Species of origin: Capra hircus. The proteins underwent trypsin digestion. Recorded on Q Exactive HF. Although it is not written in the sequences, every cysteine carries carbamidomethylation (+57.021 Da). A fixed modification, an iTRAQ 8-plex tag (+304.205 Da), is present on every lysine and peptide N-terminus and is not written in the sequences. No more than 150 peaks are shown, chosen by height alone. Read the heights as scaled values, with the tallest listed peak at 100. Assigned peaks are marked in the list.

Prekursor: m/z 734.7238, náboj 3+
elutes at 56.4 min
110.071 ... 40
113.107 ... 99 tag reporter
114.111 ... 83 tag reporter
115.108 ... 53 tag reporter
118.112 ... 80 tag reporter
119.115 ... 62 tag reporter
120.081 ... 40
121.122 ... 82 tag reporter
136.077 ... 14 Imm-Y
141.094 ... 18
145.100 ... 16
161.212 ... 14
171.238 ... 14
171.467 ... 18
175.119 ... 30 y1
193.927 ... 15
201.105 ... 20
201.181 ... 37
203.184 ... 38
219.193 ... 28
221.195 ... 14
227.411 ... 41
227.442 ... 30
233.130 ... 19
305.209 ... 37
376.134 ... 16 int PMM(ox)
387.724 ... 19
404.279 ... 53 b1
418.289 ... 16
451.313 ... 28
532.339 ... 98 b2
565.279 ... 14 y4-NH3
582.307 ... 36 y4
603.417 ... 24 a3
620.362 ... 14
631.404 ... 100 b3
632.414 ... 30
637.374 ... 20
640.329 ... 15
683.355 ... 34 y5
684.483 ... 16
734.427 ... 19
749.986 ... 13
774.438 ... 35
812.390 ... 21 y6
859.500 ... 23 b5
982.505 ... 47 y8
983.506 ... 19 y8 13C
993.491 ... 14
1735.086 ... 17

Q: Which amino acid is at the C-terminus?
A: Arginine, symbol R.

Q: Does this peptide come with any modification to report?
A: Yes, record oxidation on M6.

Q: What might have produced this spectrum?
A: VQVPMM(ox)TLGLETPYFR
Confidence in the match: 95%
Alternatives: nothing close

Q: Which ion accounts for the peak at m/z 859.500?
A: What appears at m/z 859.500 is b5, namely the first 5 residues (VQVPM), charge 1+.

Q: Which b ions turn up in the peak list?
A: b1, b2, b3 and b5.

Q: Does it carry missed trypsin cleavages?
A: No.